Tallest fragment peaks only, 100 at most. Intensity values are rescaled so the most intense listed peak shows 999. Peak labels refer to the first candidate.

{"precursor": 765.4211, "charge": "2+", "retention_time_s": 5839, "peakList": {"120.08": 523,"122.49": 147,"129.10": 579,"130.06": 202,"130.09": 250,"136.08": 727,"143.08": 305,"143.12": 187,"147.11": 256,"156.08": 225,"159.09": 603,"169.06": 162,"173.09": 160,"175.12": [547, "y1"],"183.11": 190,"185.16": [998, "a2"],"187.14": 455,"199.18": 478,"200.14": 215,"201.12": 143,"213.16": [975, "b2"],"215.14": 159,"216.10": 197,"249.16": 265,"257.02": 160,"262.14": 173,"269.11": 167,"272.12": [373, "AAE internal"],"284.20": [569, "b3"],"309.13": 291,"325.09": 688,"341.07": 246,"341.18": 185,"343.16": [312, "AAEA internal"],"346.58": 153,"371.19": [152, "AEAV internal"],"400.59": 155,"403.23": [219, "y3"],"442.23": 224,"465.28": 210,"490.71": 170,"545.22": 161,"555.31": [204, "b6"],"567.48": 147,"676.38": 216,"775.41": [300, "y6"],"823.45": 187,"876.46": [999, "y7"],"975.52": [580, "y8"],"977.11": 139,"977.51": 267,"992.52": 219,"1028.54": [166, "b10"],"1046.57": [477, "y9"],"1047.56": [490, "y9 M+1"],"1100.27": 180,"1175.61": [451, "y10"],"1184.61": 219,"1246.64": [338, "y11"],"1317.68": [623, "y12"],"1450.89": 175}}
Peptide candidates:
- VIAAEAVTC[Carbamidomethyl]LVIDR (confidence 0.99)
PTMs: carbamidomethylation on C9; Formula: C66H116N18O21S; Precursor mass error: -0.4 ppm; Explained intensity: 44%; Bond coverage: 10 of 13; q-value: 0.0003; Source protein: cGMP-dependent protein kinase 1 (PRKG1, Q13976); Position in protein: 305-318; Species: Homo sapiens; Observed mass: 1528.828 Da; Termini: one end was not made by the enzyme; Order not fixed by the main ion series: V1-I2, C9-L10, I12-D13

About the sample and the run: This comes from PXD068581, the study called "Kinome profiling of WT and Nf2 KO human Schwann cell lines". The sample was taken from Homo sapiens. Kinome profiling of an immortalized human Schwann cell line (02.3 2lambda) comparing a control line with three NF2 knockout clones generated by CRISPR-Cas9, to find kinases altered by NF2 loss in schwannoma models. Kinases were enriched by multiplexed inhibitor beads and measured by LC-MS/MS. Recorded for this sample: strain: hTERT ipn02.3 2lambda Schwann cell line; material: cultured Schwann cells; genotype: NF2 knockout; clone: NF2 knockout clone 3; medium: DMEM with 10% fetal bovine serum; extract: multiplexed kinase inhibitor bead (MIB) enrichment. Digestion of the proteins employed trypsin. The measurements used Q Exactive HF as the mass spectrometer and HCD for fragmentation.